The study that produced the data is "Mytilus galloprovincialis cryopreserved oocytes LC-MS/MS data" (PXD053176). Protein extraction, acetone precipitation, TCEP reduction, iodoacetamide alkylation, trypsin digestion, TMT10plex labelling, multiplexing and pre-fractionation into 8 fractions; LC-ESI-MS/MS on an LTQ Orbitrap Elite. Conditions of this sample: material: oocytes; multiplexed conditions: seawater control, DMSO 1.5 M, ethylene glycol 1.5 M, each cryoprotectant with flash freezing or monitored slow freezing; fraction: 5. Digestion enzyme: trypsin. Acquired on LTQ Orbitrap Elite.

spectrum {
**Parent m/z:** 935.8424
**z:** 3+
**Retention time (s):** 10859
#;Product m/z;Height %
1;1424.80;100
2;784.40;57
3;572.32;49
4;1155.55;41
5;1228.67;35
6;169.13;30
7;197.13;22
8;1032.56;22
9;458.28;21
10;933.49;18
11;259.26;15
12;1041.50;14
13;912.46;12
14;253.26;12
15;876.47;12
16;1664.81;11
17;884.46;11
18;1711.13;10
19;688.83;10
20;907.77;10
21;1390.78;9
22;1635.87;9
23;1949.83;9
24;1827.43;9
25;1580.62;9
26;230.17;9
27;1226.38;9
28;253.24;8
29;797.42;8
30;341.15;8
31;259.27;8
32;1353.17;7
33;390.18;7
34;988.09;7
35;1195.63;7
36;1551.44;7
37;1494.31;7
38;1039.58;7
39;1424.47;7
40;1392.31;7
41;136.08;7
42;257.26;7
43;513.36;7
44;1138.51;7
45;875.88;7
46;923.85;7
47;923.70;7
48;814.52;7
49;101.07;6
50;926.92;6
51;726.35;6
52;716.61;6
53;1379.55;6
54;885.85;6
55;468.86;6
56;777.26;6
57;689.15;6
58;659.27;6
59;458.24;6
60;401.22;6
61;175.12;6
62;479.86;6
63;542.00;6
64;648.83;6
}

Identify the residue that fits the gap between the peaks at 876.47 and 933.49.
The gap comes to 57.02. The residue that fits is glycine (G), residue mass 57.02.

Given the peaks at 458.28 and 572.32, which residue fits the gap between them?
Observed difference: 114.04. Matching residue: asparagine (N). Residue mass: 114.04.

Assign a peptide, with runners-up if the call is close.
(+229.16)-LDNPDQENLIPVPVVGFNALQQR
Probability: 99%

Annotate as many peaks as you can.
Imm-Q: 101.07
int. PV-CO: 169.13
y1: 175.12
int. PV: 197.13
intact tag: 230.17
int. PDQ: 341.15
int. GFNA: 390.18
b2: 458.28
b3: 572.32
b5: 784.40
y7: 876.47
a6: 884.46
b6: 912.46
y8: 933.49
y9: 1032.56
b7: 1041.50
b8-NH3: 1138.51
b8: 1155.55
y11: 1228.67
y13: 1424.80

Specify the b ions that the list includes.
b2, b3, b5, b6, b7 and b8.

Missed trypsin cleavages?
It has none.

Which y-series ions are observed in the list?
y1, y7, y8, y9, y11 and y13.

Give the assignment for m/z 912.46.
The ion b6 accounts for m/z 912.46: the first 6 residues (LDNPDQ), charge 1+.